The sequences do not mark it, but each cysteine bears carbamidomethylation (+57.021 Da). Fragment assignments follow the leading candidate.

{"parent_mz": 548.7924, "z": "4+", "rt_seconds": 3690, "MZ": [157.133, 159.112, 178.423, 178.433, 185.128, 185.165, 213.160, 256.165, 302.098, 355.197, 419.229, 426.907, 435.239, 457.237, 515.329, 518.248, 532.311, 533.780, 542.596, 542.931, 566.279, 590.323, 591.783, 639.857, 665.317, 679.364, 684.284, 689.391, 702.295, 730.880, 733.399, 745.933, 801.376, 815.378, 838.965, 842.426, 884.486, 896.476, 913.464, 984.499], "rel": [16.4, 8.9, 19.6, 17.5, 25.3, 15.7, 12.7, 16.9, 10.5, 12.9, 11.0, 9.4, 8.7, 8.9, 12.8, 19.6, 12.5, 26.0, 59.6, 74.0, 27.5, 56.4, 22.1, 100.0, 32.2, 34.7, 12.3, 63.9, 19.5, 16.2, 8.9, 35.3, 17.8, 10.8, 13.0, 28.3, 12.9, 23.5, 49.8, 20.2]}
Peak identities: y5 (689.391), y8++ +YDV (533.780), y9++ +L (590.323), y10++ +V (639.857), y10+++ (426.907), y12++ +LV (745.933), y14++ +GE (838.965), y15++ +D (896.476), b7 (702.295), b8 +L (815.378), b7-H2O (684.284), internal DGE (302.098)
Interpretation: ETAVDGELVVLYDVKREEK, 90%
Elemental formula: C96H158N24O34
Theoretical neutral mass: 2191.1372 Da
Intensity explained: 38%
Bonds covered: 8 of 18
Protein's organism: Homo sapiens
Order not fixed by the main ion series: E1-V4, G6-E7, Y12-V14, K15-K19
Another precursor seems to contribute: LAAYLMLM(ox)R [z=2] - b2 (185.128), b3 (256.165), b4 (419.229), y3 (435.239), b5 (532.311), y4 (566.279), y5 (679.364), y6 (842.426), y7 (913.464), y8 (984.499)

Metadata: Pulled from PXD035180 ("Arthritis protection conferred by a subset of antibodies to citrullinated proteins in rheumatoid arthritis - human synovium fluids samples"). Sample origin: Homo sapiens. enzyme=trypsin. The spectra come from Orbitrap Fusion Lumos, and fragmentation was by HCD.